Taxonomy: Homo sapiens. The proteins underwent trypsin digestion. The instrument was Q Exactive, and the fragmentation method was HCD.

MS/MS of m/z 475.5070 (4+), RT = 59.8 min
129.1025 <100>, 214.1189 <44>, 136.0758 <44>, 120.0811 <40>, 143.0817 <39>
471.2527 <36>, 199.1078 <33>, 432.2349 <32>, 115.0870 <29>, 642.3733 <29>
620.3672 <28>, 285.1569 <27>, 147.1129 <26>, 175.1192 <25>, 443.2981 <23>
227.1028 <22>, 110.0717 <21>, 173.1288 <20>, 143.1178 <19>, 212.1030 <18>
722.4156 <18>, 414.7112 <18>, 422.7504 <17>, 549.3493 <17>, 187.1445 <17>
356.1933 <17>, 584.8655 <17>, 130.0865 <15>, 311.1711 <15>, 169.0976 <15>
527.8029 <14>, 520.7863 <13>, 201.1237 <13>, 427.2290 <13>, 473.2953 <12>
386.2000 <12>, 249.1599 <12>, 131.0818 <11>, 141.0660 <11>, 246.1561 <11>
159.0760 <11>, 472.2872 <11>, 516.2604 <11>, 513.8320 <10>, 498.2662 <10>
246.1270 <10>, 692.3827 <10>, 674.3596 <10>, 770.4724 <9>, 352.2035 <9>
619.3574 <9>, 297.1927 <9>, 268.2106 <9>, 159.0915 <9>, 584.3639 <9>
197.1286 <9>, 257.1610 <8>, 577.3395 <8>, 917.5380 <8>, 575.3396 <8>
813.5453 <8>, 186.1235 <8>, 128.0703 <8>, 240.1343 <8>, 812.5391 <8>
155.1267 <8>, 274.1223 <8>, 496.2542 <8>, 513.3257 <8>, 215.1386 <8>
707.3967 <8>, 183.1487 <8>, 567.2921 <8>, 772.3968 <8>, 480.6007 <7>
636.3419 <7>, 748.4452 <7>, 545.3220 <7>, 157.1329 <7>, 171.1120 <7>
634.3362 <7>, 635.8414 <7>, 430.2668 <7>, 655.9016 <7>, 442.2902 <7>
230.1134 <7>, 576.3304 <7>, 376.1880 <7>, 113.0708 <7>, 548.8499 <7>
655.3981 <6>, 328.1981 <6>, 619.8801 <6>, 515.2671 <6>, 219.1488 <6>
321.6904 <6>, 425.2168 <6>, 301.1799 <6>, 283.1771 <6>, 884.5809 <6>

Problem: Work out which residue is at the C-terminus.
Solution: Arginine (R).

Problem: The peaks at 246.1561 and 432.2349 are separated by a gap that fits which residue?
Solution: The peaks are 186.0788 apart, matching tryptophan (W) with residue mass 186.0793.

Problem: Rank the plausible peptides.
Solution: GGKIC[Carbamidomethyl]LTDHFKPLWAR
Assignment confidence: 0.99

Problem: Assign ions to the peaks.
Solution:
imm. H: 110.0717
b3-H2O 2+: 113.0708
imm. F: 120.0811
imm. W: 159.0915
y1: 175.1192
y2: 246.1561
y5 2+: 321.6904
y8 3+: 352.2035
y3: 432.2349
precursor-NH3 4+: 471.2527
y12 3+: 515.2671
b5: 516.2604
y8 2+: 527.8029
y4: 545.3220
y10 2+: 635.8414
y10 2+ iso1: 636.3419
y5: 642.3733
y11 2+: 692.3827
y6: 770.4724
y12 2+: 772.3968
y7: 917.5380

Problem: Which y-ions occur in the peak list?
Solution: y1, y2, y3, y4, y5, y6, y7, y8, y10, y11 and y12.

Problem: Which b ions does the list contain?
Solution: b5.

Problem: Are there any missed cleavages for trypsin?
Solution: Yes, 1: after K3.

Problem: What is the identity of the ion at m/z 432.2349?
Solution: m/z 432.2349 is assigned as y3, that is, the last 3 residues (WAR), charge 1+.